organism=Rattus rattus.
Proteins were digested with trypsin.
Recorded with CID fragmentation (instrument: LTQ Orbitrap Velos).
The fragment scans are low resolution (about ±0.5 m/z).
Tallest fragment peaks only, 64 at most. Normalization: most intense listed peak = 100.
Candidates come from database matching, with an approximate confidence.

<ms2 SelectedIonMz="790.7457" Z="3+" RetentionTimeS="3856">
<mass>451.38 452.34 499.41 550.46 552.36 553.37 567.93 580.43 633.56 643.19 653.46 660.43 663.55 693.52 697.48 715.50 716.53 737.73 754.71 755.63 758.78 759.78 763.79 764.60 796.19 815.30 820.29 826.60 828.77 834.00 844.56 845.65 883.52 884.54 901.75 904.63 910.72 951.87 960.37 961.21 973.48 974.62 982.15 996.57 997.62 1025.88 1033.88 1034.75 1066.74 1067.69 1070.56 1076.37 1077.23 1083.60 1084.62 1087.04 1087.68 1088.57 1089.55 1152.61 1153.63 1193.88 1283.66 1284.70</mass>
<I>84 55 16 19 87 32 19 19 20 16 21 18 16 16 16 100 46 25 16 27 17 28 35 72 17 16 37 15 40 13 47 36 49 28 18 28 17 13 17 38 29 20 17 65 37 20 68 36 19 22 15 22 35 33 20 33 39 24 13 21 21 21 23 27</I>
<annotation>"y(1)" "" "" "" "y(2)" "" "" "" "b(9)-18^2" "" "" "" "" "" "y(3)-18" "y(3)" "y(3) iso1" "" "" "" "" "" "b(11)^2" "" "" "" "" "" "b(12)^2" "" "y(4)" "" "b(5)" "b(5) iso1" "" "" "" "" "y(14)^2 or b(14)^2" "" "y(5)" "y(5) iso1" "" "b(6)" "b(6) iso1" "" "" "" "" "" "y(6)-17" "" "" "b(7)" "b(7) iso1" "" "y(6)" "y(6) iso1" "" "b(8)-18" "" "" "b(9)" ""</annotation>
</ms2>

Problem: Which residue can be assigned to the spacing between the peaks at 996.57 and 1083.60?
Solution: They sit 87.03 apart, and that matches serine (S) (residue mass 87.03).

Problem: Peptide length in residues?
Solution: 15 residues long.

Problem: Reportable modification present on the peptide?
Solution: Yes; an iTRAQ 8-plex tag on the N-terminus and an iTRAQ 8-plex tag on K15.

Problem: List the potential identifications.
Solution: (+304.21)-FTNSELSSLNEEYTK(+304.21)
Confidence: firm

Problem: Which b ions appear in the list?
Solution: b5, b6, b7, b9, b11 and b12.

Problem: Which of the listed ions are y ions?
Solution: y1, y2, y3, y4, y5 and y6.

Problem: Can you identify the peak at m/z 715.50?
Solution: The signal at m/z 715.50 corresponds to y(3), namely the last 3 residues (YTK), charge 1+.

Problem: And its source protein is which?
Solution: DNA mismatch repair protein Msh2 (Msh2, P54275, Rattus norvegicus), residues 551 to 565.